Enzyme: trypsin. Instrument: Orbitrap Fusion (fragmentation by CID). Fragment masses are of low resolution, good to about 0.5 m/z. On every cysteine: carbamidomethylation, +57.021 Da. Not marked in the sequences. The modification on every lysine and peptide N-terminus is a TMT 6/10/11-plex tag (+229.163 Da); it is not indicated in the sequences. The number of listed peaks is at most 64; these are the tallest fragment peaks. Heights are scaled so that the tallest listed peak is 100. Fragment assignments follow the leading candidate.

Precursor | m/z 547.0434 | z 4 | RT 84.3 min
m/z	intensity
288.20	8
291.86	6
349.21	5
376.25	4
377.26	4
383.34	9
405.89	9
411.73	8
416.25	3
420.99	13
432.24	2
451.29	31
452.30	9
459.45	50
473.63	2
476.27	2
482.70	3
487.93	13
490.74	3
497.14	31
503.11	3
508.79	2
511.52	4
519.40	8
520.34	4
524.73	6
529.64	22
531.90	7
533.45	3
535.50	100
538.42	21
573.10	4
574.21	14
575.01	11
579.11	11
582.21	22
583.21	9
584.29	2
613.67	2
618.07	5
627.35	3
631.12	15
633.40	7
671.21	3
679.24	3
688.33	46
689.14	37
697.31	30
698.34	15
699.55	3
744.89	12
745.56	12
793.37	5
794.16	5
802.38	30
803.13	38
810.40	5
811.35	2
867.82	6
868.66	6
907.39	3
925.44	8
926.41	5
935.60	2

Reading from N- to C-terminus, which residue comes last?
R, arginine.

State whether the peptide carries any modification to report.
No, none.

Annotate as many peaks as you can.
y2	288.20
b8+++	383.34
y6++	405.89
b9+++	420.99
y3	451.29
y3 13C	452.30
b10+++	459.45
b11+++	497.14
b12+++	535.50
b8++	574.21
b13+++	579.11
y4	582.21
y4 13C	583.21
b9++	631.12
b4 or b10++	688.33
y5	697.31
y5 13C	698.34
b11++	744.89
b12++	802.38
y6	810.40
y6 13C	811.35
y7-H2O	907.39
y7	925.44
y7 13C	926.41

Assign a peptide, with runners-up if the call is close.
#1 PFITHHNALDLDMYLR 99%

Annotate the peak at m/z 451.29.
At m/z 451.29 the ion is y3, which denotes the last 3 residues (YLR), charge 1+.